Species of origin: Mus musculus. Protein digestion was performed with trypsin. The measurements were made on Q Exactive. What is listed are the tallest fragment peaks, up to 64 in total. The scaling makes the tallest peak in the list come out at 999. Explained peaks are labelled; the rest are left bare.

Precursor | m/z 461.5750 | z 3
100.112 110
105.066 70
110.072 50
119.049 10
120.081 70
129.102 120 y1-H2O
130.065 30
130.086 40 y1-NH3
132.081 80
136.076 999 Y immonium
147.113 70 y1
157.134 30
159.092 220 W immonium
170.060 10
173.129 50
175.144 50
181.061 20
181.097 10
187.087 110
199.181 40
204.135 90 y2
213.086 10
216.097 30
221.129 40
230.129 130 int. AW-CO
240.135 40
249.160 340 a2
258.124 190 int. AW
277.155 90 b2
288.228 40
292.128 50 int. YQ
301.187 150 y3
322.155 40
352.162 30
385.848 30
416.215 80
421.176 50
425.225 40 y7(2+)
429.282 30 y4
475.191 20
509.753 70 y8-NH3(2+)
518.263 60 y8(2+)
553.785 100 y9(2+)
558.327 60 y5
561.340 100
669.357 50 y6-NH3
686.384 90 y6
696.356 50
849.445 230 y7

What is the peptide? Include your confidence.
YLAWYQEKPGK
P(correct): 99%

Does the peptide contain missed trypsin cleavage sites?
There are none.